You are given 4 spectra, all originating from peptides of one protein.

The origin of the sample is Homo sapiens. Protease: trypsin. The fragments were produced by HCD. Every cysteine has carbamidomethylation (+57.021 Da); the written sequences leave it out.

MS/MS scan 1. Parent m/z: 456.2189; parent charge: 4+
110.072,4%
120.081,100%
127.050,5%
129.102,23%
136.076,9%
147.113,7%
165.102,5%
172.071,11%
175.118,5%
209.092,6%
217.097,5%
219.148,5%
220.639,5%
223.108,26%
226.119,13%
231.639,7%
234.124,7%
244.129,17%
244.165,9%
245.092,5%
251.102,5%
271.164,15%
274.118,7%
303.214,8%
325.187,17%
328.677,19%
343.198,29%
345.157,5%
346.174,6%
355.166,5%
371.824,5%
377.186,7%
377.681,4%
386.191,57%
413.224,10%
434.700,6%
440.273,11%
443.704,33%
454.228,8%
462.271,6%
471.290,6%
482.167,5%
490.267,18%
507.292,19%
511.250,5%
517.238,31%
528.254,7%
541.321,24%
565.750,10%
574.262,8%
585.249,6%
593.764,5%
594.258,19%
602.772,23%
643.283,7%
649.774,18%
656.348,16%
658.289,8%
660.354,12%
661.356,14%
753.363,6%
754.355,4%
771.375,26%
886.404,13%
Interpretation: DKVFQGNFDN(deam)DTHRK
Chance of being right: 99%
Ion assignments: y1 (147.113) | y2 (303.214) | y3 (440.273) | y3^2+ (220.639) | y4 (541.321) | y4^2+ (271.164) | y5 (656.348) | y5^2+ (328.677) | y6 (771.375) | y6^2+ (386.191) | y7 (886.404) | y7^2+ (443.704) | y8^2+ (517.238) | y9^2+ (574.262) | y10^2+ (602.772) | b2 (244.129) | b3 (343.198) | b4 (490.267) | y1-H2O (129.102) | y6-H2O (753.363) | y6-NH3 (754.355) | y6-H2O^2+ (377.186) | y6-NH3^2+ (377.681) | y7-H2O^2+ (434.700) | y9-NH3^2+ (565.750) | y10-H2O^2+ (593.764) | y10-NH3^2+ (594.258) | y11-NH3^2+ (658.289) | b2-H2O (226.119) | b3-H2O (325.187) | a4 (462.271) | internal GN (172.071) | immonium H (110.072) | immonium F (120.081)

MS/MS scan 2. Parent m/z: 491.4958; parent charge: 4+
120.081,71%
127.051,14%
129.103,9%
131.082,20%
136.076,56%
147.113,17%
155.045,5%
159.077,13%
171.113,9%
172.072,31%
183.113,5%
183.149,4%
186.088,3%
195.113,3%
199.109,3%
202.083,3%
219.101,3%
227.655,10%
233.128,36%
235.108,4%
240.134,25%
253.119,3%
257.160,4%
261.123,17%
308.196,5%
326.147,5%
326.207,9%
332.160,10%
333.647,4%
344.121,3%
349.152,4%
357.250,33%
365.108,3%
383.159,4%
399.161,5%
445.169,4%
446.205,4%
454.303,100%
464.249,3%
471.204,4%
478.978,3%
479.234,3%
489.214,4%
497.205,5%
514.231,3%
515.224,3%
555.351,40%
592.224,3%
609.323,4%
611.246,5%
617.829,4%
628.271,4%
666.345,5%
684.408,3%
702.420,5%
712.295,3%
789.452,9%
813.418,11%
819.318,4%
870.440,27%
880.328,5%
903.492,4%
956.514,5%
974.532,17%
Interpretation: GNIDNNTPYANSFTPPIK
Chance of being right: 99%
Ion assignments: y1 (147.113) | y3 (357.250) | y4 (454.303) | y4^2+ (227.655) | y5 (555.351) | y6 (702.420) | y7 (789.452) | y8 (903.492) | y9 (974.532) | y11^2+ (617.829) | b2 (172.072) | b5 (514.231) | b6 (628.271) | y1-H2O (129.103) | y6-H2O (684.408) | y9-H2O (956.514) | b2-NH3 (155.045) | b4-NH3 (383.159) | b6-NH3 (611.246) | b7-NH3 (712.295) | a3 (257.160) | internal TP-CO (171.113) | internal AN (186.088) | internal PP (195.113) | internal TP (199.109) | internal NS (202.083) | internal PY-CO (233.128) | internal YA (235.108) | internal PY (261.123) | internal PPI (308.196) | internal PYA (332.160) | internal DNN (344.121) | internal YAN (349.152) | internal DNNT (445.169) | internal PYAN (446.205) | immonium F (120.081) | immonium Y (136.076)

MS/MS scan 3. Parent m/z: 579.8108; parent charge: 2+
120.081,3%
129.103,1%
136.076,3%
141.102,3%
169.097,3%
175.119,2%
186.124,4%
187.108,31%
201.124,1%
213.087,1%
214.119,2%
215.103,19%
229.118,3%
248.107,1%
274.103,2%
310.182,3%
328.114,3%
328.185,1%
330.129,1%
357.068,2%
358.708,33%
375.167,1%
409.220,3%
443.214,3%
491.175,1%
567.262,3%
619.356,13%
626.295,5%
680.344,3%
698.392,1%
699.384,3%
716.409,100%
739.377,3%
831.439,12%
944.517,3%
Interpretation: N(deam)VIDPPIYAR
Chance of being right: 99%
Ion assignments: y1 (175.119) | y3 (409.220) | y5 (619.356) | y5^2+ (310.182) | y6 (716.409) | y6^2+ (358.708) | y7 (831.439) | y8 (944.517) | b2 (215.103) | b3 (328.185) | b4 (443.214) | y6-NH3 (699.384) | a2 (187.108) | internal ID-CO (201.124) | internal DP (213.087) | internal ID (229.118) | immonium Y (136.076)

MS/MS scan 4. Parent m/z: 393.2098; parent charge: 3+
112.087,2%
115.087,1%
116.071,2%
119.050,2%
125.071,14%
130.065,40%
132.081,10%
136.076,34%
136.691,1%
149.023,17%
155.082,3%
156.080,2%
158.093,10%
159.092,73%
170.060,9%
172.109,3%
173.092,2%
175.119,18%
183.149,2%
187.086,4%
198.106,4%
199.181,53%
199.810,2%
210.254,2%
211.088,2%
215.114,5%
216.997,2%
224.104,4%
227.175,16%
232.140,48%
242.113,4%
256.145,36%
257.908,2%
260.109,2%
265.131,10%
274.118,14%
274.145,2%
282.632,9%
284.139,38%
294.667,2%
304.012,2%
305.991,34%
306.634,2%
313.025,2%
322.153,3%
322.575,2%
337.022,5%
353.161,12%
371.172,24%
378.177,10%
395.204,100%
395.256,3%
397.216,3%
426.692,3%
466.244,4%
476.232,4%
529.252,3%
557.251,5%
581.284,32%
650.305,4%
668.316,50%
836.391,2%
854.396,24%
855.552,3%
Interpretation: ILPWSWYGR
Chance of being right: 99%
Ion assignments: y1 (175.119) | y2 (232.140) | y3 (395.204) | y3^2+ (198.106) | y4 (581.284) | y5 (668.316) | y6 (854.396) | y7^2+ (476.232) | b2 (227.175) | y1-NH3 (158.093) | y2-NH3 (215.114) | y3-NH3 (378.177) | y4-NH3^2+ (282.632) | y5-H2O (650.305) | y6-H2O (836.391) | a2 (199.181) | internal PW-CO (256.145) | internal WS (274.118) | internal PW (284.139) | internal PWS-H2O (353.161) | internal PWS (371.172) | internal PWSW (557.251) | immonium R-NH3 (112.087) | immonium Y (136.076) | immonium W (159.092)

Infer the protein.
EGF-like repeat and discoidin I-like domain-containing protein 3 (EDIL3, O43854).

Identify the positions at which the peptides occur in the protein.
GNIDNNTPYANSFTPPIK (273-290), DKVFQGNFDNDTHRK (430-444), NVIDPPIYAR (445-454), ILPWSWYGR (458-466).

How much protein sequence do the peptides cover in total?
52 of 480 residues, which is 11%.